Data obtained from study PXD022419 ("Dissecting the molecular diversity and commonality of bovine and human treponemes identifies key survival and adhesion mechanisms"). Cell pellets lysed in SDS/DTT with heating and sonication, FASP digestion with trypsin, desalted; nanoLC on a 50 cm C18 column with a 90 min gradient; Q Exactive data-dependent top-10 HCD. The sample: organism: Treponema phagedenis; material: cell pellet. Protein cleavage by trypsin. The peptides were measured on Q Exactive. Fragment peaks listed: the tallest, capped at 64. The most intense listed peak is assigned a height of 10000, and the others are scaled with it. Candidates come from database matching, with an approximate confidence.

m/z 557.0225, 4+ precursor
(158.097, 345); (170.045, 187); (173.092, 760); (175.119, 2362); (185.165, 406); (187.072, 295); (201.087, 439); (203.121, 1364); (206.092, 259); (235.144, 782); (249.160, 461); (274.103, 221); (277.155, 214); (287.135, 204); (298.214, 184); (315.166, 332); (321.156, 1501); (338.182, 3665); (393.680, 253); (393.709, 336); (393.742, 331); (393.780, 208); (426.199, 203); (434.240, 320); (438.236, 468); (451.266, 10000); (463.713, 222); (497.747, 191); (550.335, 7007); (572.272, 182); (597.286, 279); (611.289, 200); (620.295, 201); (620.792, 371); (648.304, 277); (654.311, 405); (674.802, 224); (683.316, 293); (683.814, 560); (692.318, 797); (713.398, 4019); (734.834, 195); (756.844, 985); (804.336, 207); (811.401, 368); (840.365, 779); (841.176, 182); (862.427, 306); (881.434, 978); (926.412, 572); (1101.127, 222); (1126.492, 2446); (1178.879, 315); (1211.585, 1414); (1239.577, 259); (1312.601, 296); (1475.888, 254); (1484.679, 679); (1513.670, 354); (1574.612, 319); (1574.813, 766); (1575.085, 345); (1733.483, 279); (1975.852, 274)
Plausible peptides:
1) AEKENMHTQGISGEYVIYR (99%)
Modified residues: none; Chemical formula: C96H149N27O32S; Calculated monoisotopic mass: 2224.0583 Da; Error: +1.2 ppm; Observed mass: 2224.061 Da
Annotated peaks:
a2	173.092
y1	175.119
internal GE	187.072
b2	201.087
internal IY-28	249.160
internal SGE	274.103
internal IY	277.155
internal TQG	287.135
internal GISG	315.166
y2-17	321.156
y2	338.182
y3-17	434.240
y3	451.266
y4	550.335
b5	572.272
b11-18(2+)	611.289
b11(2+)	620.295
b13-18(2+)	683.316
b13(2+)	692.318
y5	713.398
b14(2+)	756.844
b7	840.365
b10	1126.492
a11	1211.585
b11	1239.577